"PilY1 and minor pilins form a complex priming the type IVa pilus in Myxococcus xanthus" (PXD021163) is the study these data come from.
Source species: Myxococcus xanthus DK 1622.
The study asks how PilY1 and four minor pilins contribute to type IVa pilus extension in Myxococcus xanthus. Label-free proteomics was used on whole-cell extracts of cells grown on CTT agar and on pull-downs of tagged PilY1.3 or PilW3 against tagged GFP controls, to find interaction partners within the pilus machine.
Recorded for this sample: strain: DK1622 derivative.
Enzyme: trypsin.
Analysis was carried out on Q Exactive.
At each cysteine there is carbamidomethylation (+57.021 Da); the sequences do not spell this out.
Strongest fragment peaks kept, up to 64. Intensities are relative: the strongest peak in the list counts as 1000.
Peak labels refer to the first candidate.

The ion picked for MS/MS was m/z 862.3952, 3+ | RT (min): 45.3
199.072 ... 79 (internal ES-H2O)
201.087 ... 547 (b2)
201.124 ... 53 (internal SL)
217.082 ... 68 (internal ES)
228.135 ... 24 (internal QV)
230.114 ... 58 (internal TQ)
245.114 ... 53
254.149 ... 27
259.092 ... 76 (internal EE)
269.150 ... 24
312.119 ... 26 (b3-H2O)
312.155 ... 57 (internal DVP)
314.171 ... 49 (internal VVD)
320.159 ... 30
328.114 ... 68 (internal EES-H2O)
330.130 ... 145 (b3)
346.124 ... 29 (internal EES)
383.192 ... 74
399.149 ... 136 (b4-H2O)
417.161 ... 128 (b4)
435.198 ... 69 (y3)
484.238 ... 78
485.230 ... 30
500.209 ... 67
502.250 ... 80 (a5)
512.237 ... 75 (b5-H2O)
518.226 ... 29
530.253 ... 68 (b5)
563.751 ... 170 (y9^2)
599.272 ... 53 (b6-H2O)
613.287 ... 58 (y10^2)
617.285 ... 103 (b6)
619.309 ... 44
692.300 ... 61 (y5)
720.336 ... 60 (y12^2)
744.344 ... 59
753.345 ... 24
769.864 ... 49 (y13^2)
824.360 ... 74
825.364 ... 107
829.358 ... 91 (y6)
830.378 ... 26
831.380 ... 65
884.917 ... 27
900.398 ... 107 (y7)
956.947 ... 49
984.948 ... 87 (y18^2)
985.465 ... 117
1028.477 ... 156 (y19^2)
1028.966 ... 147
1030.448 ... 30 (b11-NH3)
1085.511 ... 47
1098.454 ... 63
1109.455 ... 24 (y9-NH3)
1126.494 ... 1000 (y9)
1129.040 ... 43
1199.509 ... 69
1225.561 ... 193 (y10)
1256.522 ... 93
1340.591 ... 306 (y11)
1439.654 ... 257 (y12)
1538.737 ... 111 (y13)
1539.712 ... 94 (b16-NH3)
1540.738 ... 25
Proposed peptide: AEESLSGGSTQVVDVPEAHQEMER - 0.99
Mods: none | Formula: C105H169N31O43S | Backbone bonds with an ion: 14 of 23 | Source protein: HDIG domain protein (MXAN_4737, Q1D374) | Location: 254-277 | Precursor neutral mass: 2584.164 Da | Stretches of unproven order: A1-E2, G7-Q11, P16-E17, Q20-E21, M22-R24